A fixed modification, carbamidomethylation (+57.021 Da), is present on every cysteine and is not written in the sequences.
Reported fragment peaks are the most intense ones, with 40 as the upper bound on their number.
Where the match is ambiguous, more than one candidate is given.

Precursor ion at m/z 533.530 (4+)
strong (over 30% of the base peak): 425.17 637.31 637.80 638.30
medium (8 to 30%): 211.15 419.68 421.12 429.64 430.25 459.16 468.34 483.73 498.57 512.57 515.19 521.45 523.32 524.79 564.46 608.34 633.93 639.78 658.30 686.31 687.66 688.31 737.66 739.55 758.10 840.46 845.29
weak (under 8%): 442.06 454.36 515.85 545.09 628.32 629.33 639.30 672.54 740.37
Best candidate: ITNITDVTPIPHN(+0.98)GCRPPK
Certainty: 0.40
Alternative assignments: none
Measured neutral mass: 2130.091 Da
What each peak is: 425.17 [b4-NH3 or y11+++]; 442.06 [b4]; 459.16 [y12+++]; 483.73 [y8++]; 628.32 [y11-H2O++]; 637.31 [y11++]; 639.78 [y17+++]; 658.30 [b6]; 688.31 [y12++]; 737.66 [y13++]; 840.46 [b8-H2O]; 845.29 [y15++]

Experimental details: The specimen is from Escherichia coli. The sample: material: cells. The protease used was trypsin. Instrument: LTQ Orbitrap Elite. Fragment masses are of low resolution, good to about 0.5 m/z.